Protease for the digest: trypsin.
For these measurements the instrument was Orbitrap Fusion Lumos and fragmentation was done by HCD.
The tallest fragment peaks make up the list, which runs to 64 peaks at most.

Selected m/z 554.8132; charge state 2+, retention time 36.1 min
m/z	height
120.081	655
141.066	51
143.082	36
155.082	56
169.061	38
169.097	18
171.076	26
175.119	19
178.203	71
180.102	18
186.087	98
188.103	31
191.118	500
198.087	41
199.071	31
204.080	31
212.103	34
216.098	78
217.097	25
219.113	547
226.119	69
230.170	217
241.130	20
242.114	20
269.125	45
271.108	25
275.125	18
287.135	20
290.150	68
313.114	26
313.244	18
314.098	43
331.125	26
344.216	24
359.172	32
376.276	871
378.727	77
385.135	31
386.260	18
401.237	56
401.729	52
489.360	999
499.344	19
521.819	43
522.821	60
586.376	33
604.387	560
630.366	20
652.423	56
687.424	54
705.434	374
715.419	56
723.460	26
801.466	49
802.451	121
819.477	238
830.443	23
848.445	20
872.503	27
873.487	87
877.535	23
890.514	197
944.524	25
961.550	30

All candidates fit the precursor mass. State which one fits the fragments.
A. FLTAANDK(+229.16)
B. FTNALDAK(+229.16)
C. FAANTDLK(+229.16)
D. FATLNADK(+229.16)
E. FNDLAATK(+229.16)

(C)

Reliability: 0.99
Annotated peaks: y1 = 376.276, y2 = 489.360, y3 = 604.387, y4 = 705.434, y5 = 819.477, y6 = 890.514, y7 = 961.550, b2 = 219.113, b3 = 290.150, y3-H2O = 586.376, y4-H2O = 687.424, y4-H2O(2+) = 344.216, y5-H2O = 801.466, y5-NH3 = 802.451, y5-H2O(2+) = 401.237, y5-NH3(2+) = 401.729, y6-H2O = 872.503, y6-NH3 = 873.487, y7-NH3 = 944.524, a2 = 191.118, int(AA) = 143.082, int(AN) = 186.087, int(NT-CO) = 188.103, int(NT-H2O) = 198.087, int(NT) = 216.098, int(ANT-H2O) = 269.125, int(ANT) = 287.135, int(NTD-H2O) = 313.114, int(NTD) = 331.125, imm. F = 120.081, whole tag = 230.170